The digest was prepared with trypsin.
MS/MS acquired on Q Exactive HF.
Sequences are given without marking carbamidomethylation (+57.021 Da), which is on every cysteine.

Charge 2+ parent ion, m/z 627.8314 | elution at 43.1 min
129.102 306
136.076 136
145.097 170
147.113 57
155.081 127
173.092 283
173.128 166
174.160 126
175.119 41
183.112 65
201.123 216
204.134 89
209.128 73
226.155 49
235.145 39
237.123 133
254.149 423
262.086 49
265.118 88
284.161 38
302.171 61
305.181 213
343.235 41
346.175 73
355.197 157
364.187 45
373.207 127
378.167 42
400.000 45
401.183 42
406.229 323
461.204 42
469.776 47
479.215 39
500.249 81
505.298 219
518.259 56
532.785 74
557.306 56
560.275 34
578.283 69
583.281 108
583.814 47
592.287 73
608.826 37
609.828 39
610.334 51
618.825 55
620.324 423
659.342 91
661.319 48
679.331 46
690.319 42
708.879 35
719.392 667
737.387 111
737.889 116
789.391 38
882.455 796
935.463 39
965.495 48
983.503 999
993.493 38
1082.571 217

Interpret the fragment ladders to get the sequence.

Precursor (2+) at m/z 627.8314: neutral mass 1253.648 Da.

y series, C-terminal end first, starting from the mass of water plus a proton (19.018):
y1 147.113: +128.095 = K
y2 204.134: +57.021 = G
y3 305.181: +101.047 = T
y4 406.229: +101.048 = T
y5 505.298: +99.069 = V
y6 620.324: +115.026 = D
y7 719.392: +99.068 = V
y8 882.455: +163.063 = Y
y9 983.503: +101.048 = T
y10 1082.571: +99.068 = V
Delta mass, final y ion to intact peptide (MH+): 172.08 = a gap, perhaps A + T

Stepping through the b ions from the N-terminus, beginning from a proton (1.007):
b2 173.092: +172.085 = a gap, perhaps A + T
b4 373.207: +200.115 = a gap, perhaps L/I + S, or T + V

Partial sequence: [gap 172.085]VTYVDVTTGK.

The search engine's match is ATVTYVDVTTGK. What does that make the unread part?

172.085 = AT (calculated 172.085)
Calculated mass 1253.650 Da; observed 1253.648 Da.

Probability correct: 99%
Labelled peaks:
- 147.113: y1
- 204.134: y2
- 305.181: y3
- 406.229: y4
- 505.298: y5
- 620.324: y6
- 719.392: y7
- 882.455: y8
- 983.503: y9
- 1082.571: y10
- 173.092: b2
- 373.207: b4
- 129.102: y1-H2O
- 965.495: y9-H2O
- 532.785: y10-H2O^2
- 155.081: b2-H2O
- 254.149: b3-H2O
- 355.197: b4-H2O
- 518.259: b5-H2O
- 145.097: a2
- 618.825: prec-H2O^2
- 173.128: int. TV-CO
- 183.112: int. TV-H2O
- 201.123: int. TV
- 237.123: int. TY-CO
- 265.118: int. TY
- 284.161: int. TVT-H2O
- 302.171: int. TVT
- 346.175: int. VTY-H2O
- 364.187: int. VTY
- 378.167: int. YVD
- 479.215: int. TYVD
- 136.076: imm(Y)